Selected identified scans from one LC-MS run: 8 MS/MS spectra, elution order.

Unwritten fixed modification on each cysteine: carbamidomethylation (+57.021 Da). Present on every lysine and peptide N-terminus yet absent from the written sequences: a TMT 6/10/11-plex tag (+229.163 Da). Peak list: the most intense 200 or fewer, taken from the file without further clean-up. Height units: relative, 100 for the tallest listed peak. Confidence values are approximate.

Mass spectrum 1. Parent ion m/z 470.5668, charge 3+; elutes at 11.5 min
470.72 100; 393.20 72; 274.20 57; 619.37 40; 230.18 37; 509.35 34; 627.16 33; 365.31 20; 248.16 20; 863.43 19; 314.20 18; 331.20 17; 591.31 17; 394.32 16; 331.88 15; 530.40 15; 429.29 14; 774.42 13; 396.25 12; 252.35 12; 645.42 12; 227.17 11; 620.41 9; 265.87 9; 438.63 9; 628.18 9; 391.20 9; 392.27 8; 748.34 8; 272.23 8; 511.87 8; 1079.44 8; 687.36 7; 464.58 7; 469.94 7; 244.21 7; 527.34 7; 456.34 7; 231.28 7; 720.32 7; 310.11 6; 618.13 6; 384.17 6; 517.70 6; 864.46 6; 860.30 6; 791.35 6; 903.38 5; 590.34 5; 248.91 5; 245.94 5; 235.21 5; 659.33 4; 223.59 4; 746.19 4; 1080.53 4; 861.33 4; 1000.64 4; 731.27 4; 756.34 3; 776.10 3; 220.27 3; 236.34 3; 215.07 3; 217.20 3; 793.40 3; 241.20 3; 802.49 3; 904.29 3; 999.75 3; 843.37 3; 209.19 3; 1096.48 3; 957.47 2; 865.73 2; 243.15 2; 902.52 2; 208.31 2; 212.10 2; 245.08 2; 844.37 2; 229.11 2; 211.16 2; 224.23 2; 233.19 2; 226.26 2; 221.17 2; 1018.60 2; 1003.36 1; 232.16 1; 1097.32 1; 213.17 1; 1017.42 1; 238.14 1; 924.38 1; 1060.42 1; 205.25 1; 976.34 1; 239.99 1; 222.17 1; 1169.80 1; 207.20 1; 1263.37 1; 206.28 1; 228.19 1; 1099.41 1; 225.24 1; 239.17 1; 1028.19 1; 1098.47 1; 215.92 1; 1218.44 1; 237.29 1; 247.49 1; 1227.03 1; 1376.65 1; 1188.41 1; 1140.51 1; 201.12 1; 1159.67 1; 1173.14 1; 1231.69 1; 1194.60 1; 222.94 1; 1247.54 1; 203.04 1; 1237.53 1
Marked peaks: 331.20 = y2; 223.59 = y3++; 274.20 = y4++; 331.88 = y5++; 791.35 = y6; 396.25 = y6++; 509.35 = y8++; 393.20 = b1; 619.37 = b3; 748.34 = b4; 863.43 = b5; 1079.44 = b7; 618.13 = b8++; 314.20 = y2-NH3; 429.29 = y3-NH3; 365.31 = a1; 591.31 = a3; 464.58 = precursor-H2O+++; 394.32 = b1 isotope; 620.41 = b3 isotope; 864.46 = b5 isotope; 1080.53 = b7 isotope
First choice: YPEEDTDRR (confidence 99%)
Monoisotopic mass: 1408.6786 Da
Bond coverage: 7 of 8
Source protein: Ketohexokinase (Khk, P97328)
Protein positions: 23-31

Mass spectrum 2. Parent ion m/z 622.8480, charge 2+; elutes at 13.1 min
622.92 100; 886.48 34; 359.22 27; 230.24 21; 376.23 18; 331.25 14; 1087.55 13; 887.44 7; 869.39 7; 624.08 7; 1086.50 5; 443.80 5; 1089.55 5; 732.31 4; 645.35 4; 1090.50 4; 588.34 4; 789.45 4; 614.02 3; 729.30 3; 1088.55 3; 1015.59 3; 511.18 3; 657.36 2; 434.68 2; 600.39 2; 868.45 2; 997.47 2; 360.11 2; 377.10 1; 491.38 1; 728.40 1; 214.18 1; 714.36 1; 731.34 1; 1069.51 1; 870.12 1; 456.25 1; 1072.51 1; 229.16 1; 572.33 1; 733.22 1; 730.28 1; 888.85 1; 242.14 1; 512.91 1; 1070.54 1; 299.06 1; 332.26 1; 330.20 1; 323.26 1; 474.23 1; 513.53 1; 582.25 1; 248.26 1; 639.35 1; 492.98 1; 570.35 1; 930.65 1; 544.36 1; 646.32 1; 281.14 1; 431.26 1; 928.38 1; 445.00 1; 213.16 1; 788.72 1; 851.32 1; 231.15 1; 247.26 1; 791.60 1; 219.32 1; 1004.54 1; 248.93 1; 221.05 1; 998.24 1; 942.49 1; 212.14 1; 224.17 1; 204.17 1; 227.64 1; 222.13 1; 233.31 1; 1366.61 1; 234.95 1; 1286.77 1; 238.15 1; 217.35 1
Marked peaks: 376.23 = y1; 491.38 = y2; 588.34 = y3; 645.35 = y4; 732.31 = y5; 789.45 = y6; 886.48 = y7; 443.80 = y7++; 359.22 = b1; 456.25 = b2; 600.39 = b4; 657.36 = b5; 869.39 = b7; 714.36 = y5-H2O; 868.45 = y7-H2O; 331.25 = a1; 572.33 = a4; 614.02 = precursor-H2O++; 360.11 = b1 isotope; 377.10 = y1 isotope; 646.32 = y4 isotope; 733.22 = y5 isotope; 887.44 = y7 isotope
First choice: EPGSGPDK (confidence 99%)
Monoisotopic mass: 1243.6814 Da
Bond coverage: 7 of 7
Source protein: Hephaestin (Heph, Q9Z0Z4)
Protein positions: 408-415

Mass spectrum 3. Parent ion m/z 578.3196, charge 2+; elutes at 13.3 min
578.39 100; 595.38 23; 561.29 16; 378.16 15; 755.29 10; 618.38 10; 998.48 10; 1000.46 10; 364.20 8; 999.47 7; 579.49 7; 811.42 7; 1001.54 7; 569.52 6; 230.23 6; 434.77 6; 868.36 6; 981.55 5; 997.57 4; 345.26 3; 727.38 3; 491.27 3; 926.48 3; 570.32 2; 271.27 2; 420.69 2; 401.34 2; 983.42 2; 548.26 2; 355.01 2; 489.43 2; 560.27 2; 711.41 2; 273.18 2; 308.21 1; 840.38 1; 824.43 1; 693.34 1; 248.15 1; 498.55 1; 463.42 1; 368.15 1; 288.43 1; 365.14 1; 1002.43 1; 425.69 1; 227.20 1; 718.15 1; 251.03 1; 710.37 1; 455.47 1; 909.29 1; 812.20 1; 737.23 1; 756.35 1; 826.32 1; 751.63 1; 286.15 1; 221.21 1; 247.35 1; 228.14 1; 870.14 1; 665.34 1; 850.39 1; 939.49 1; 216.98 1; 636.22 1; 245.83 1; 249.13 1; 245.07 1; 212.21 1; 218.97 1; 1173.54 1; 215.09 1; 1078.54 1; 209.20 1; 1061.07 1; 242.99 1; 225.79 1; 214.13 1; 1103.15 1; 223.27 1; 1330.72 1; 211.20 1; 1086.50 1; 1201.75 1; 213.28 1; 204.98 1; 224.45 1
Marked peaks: 401.34 = y3; 595.38 = y5; 710.37 = y6; 811.42 = y7; 345.26 = b1; 561.29 = b3; 618.38 = b4; 755.29 = b5; 378.16 = b5++; 868.36 = b6; 434.77 = b6++; 981.55 = b7; 491.27 = b7++; 271.27 = y2-NH3; 693.34 = y6-NH3; 727.38 = a5; 840.38 = a6; 569.52 = precursor-H2O++; 756.35 = b5 isotope
First choice: DTDGHLIR (confidence 99%)
Monoisotopic mass: 1154.6247 Da
Bond coverage: 7 of 7
Source protein: Na(+)/H(+) exchange regulatory cofactor NHE-RF3 (Pdzk1, Q9JIL4)
Protein positions: 29-36

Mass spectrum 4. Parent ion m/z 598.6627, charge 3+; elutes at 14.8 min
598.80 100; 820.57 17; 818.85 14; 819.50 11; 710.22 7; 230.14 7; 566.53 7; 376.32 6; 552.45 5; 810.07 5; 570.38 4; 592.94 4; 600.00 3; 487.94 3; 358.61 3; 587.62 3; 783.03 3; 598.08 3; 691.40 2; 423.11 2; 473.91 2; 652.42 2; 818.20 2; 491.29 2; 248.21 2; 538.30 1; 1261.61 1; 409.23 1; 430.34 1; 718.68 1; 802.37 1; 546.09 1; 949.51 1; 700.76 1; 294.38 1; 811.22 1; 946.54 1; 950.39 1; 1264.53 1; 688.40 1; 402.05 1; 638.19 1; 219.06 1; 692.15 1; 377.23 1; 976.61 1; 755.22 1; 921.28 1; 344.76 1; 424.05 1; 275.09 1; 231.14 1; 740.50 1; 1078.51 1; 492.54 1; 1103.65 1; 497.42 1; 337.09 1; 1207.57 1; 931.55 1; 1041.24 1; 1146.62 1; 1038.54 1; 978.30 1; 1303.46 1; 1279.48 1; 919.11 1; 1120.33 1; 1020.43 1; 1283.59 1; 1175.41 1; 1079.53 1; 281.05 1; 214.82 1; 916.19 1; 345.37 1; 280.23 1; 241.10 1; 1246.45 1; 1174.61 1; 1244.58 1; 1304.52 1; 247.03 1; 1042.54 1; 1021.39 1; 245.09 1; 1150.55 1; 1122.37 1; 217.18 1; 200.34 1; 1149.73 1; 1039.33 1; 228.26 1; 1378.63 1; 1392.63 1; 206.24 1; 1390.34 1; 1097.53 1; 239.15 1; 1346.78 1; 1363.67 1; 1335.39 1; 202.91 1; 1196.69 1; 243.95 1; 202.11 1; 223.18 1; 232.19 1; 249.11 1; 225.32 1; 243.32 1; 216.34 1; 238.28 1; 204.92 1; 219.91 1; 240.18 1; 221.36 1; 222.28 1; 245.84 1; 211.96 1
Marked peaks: 376.32 = y1; 491.29 = y2; 691.40 = y4; 820.57 = y5; 949.51 = y6; 1078.51 = y7; 1207.57 = y8; 294.38 = b1++; 358.61 = b2++; 423.11 = b3++; 487.94 = b4++; 1103.65 = b5; 552.45 = b5++; 652.42 = b7++; 710.22 = b8++; 592.94 = precursor-H2O+++; 377.23 = y1 isotope; 1079.53 = y7 isotope
First choice: KEEEEAEDK (confidence 99%)
Monoisotopic mass: 1792.9663 Da
Bond coverage: 7 of 8
Source protein: Calreticulin (Calr, P14211)
Protein positions: 377-385

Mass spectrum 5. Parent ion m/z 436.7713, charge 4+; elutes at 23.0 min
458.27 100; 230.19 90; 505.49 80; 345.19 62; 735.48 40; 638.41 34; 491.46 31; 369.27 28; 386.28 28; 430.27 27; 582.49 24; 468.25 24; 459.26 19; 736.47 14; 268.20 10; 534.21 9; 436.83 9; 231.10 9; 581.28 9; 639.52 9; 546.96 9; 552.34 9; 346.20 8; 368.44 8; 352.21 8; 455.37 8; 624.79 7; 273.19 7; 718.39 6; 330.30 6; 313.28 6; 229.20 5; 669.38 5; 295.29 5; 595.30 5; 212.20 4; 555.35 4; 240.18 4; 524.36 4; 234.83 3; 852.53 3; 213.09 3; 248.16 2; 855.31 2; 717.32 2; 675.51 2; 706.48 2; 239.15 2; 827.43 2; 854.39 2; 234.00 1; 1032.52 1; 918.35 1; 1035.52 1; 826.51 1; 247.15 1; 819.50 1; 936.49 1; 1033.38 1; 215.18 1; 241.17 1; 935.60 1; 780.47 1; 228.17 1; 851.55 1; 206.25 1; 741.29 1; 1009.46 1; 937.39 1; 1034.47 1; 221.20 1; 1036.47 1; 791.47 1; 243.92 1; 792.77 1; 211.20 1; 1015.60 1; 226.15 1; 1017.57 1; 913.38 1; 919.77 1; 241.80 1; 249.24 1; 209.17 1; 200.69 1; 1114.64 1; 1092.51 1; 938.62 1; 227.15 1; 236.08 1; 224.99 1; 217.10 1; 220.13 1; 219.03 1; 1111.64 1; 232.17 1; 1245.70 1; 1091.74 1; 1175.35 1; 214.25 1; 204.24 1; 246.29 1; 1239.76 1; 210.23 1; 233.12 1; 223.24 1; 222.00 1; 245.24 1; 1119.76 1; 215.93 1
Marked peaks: 369.27 = y3; 468.25 = y4; 234.83 = y4++; 581.28 = y5; 638.41 = y6; 735.48 = y7; 368.44 = y7++; 546.96 = y8++; 595.30 = y9++; 345.19 = b1; 458.27 = b2; 555.35 = b3; 505.49 = b5++; 582.49 = b7++; 352.21 = y3-NH3; 718.39 = y7-NH3; 430.27 = a2; 459.26 = b2 isotope; 639.52 = y6 isotope; 736.47 = y7 isotope
First choice: DLPPKPGLVGHR (confidence 99%)
Monoisotopic mass: 1743.0561 Da
Bond coverage: 9 of 11
Source protein: Glycerophosphoinositol inositolphosphodiesterase GDPD2 (Gdpd2, Q9ESM6)
Protein positions: 220-231

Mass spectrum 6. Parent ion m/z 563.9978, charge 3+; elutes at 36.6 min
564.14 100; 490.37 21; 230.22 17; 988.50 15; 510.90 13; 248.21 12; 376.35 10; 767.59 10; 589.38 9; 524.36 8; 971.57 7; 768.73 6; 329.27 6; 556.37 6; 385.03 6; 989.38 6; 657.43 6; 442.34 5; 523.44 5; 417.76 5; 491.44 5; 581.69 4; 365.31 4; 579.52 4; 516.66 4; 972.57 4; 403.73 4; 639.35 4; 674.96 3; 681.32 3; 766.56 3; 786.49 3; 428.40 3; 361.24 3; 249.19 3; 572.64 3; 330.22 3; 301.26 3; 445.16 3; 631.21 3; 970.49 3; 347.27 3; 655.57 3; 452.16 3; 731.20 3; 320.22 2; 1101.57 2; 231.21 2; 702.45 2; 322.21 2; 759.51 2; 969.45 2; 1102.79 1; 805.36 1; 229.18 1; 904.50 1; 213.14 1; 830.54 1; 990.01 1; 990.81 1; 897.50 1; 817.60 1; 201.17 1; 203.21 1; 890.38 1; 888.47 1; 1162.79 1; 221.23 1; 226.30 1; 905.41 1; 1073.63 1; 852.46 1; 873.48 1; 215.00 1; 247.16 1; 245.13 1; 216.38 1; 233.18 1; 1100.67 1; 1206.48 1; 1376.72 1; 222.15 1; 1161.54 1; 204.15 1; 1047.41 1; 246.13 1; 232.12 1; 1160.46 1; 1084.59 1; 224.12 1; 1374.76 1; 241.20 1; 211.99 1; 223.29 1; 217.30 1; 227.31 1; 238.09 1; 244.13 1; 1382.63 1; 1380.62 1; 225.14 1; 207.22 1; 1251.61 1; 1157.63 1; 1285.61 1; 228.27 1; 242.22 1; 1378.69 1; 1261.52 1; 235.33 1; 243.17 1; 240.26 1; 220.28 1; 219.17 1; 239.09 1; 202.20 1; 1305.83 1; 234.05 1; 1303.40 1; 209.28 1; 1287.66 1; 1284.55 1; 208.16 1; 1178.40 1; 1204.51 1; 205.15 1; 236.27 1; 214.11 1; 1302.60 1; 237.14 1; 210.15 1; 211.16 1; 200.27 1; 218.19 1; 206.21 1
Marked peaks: 376.35 = y1; 490.37 = y2; 589.38 = y3; 702.45 = y4; 817.60 = y5; 904.50 = y6; 681.32 = y10++; 329.27 = b1; 442.34 = b2; 556.37 = b3; 657.43 = b4; 786.49 = b5; 873.48 = b6; 988.50 = b7; 1101.57 = b8; 639.35 = b4-H2O; 428.40 = b6-H2O++; 970.49 = b7-H2O; 301.26 = a1; 491.44 = y2 isotope; 905.41 = y6 isotope; 989.38 = b7 isotope
First choice: VLNTESDLVNK (confidence 99%)
Monoisotopic mass: 1688.9714 Da
Bond coverage: 10 of 10
Source protein: Sulfhydryl oxidase 1 (Qsox1, Q8BND5)
Protein positions: 221-231

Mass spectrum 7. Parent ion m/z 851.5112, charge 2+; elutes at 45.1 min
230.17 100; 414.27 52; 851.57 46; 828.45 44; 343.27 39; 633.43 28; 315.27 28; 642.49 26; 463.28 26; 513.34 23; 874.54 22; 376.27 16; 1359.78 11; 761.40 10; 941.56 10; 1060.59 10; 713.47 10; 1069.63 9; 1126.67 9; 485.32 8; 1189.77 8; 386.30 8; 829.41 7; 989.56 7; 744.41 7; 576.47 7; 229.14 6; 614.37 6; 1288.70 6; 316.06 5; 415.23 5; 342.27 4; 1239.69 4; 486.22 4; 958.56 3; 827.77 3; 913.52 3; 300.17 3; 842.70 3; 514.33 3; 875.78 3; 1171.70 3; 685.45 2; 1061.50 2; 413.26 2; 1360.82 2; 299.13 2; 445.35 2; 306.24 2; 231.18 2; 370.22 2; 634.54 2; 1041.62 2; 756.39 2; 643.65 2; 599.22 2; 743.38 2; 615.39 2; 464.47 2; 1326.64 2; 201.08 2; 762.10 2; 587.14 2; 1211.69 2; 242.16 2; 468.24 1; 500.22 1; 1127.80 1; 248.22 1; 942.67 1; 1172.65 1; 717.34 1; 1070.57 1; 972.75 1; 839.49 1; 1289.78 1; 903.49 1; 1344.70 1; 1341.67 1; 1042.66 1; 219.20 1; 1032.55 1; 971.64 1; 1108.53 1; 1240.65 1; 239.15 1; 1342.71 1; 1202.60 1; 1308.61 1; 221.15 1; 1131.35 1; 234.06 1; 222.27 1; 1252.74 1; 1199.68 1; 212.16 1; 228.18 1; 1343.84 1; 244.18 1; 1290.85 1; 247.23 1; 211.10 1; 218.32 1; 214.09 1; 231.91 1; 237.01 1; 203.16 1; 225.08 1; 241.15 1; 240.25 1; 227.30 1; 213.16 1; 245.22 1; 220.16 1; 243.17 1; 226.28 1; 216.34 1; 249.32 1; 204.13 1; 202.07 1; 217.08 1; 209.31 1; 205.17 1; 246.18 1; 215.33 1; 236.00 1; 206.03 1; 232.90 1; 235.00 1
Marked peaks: 376.27 = y1; 463.28 = y2; 576.47 = y3; 633.43 = y4; 761.40 = y5; 874.54 = y6; 989.56 = y7; 1060.59 = y8; 1189.77 = y9; 1288.70 = y10; 1359.78 = y11; 343.27 = b1; 414.27 = b2; 513.34 = b3; 642.49 = b4; 713.47 = b5; 828.45 = b6; 941.56 = b7; 1069.63 = b8; 1126.67 = b9; 1239.69 = b10; 445.35 = y2-H2O; 744.41 = y5-NH3; 1171.70 = y9-H2O; 315.27 = a1; 386.30 = a2; 485.32 = a3; 614.37 = a4; 685.45 = a5; 913.52 = a7; 842.70 = precursor-H2O++; 415.23 = b2 isotope; 464.47 = y2 isotope; 514.33 = b3 isotope; 634.54 = y4 isotope; 643.65 = b4 isotope; 829.41 = b6 isotope; 942.67 = b7 isotope; 1061.50 = y8 isotope; 1070.57 = b8 isotope; 1127.80 = b9 isotope; 1240.65 = b10 isotope; 1289.78 = y10 isotope; 1360.82 = y11 isotope
First choice: IAVEADLQGLSK (confidence 99%)
Monoisotopic mass: 1701.0078 Da
Bond coverage: 11 of 11
Source protein: Keratin, type I cytoskeletal 20 (Krt20, Q9D312)
Protein positions: 174-185

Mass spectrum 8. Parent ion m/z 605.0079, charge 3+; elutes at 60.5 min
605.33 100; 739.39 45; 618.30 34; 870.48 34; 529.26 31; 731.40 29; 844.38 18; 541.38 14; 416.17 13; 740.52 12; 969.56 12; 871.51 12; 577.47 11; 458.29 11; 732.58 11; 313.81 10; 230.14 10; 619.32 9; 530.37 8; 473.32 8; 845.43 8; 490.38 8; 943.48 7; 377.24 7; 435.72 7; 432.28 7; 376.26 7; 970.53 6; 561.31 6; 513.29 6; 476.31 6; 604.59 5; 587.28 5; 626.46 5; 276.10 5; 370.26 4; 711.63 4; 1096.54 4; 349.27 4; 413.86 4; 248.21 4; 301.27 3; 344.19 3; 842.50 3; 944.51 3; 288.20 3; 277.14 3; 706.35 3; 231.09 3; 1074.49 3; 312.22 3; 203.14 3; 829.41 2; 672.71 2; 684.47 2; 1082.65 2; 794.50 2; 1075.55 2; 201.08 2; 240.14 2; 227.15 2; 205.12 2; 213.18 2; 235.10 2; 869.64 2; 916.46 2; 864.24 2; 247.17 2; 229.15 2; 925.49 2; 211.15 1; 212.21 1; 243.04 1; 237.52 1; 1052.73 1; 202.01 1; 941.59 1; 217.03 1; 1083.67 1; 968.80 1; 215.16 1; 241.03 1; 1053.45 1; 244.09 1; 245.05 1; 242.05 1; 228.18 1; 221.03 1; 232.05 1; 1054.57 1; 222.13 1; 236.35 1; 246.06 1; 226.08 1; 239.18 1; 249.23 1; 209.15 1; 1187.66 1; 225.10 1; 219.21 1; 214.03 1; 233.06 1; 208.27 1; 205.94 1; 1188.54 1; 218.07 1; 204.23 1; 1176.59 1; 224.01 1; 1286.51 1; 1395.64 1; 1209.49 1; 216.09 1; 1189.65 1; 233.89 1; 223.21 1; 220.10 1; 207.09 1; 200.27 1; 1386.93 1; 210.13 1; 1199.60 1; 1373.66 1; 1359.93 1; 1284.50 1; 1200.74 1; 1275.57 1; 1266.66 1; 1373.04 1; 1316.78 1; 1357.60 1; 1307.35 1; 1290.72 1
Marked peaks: 432.28 = y3; 561.31 = y4; 618.30 = y5; 731.40 = y6; 844.38 = y7; 943.48 = y8; 1074.49 = y9; 301.27 = b1; 416.17 = b2; 529.26 = b3; 626.46 = b4; 313.81 = b4++; 739.39 = b5; 370.26 = b5++; 870.48 = b6; 435.72 = b6++; 969.56 = b7; 1082.65 = b8; 925.49 = y8-H2O; 476.31 = b7-H2O++; 842.50 = a6; 530.37 = b3 isotope; 619.32 = y5 isotope; 732.58 = y6 isotope; 740.52 = b5 isotope; 845.43 = y7 isotope; 871.51 = b6 isotope; 944.51 = y8 isotope; 970.53 = b7 isotope; 1075.55 = y9 isotope; 1083.67 = b8 isotope
First choice: ADIPLMVIIGEQER (confidence 99%)
Monoisotopic mass: 1812.0018 Da
Bond coverage: 11 of 13
Source protein: Histidine--tRNA ligase, mitochondrial (Hars2, Q99KK9)
Protein positions: 458-471

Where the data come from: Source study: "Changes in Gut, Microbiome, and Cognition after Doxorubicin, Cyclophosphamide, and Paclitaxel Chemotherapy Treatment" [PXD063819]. Sample origin: Mus musculus. Enzymatic digestion was performed using trypsin. Recorded on Orbitrap Eclipse. Expect fragment mass errors of up to 0.5 m/z.